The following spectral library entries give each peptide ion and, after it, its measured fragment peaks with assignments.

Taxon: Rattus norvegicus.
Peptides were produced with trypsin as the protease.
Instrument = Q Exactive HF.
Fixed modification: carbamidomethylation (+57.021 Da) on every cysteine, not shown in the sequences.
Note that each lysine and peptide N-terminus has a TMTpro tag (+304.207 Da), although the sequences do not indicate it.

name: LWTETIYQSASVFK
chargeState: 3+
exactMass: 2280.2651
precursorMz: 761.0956
Mz: [110.0712, 120.0807, 136.0757, 230.1702, 292.1293, 301.1145, 305.2144, 361.1506, 372.1515, 393.2516, 418.2985, 451.3199, 464.2883, 485.2357, 598.3884, 604.3796, 620.3212, 667.3950, 697.4572, 705.4258, 733.4059, 744.4943, 784.4891, 816.4573, 834.4679, 840.4940, 848.4320, 855.5261, 891.4862, 917.5052, 935.5156, 942.5585, 1020.4821, 1020.6053, 1030.5896, 1048.6002, 1211.6639, 1853.9755, 2052.1082, 2135.1438]
h: [8, 18, 48, 7, 16, 6, 9, 12, 16, 8, 19, 46, 7, 12, 100, 20, 23, 14, 20, 21, 12, 7, 37, 11, 39, 7, 10, 11, 6, 81, 89, 16, 7, 8, 50, 63, 24, 6, 10, 7]
ion: [null, "immonium F", "immonium Y", null, "int(YQ)", null, "whole tag", null, null, null, "b1+", "y1+", null, null, "y2+", "b2+", null, null, "y3+", "b3+", null, null, "y4+", "b4-H2O+", "b4+", null, null, "y5+", null, "b5-H2O+", "b5+", "y6+", null, "a6+", "b6-H2O+", "b6+", "b7+", null, null, null]
Assignment confidence: 99%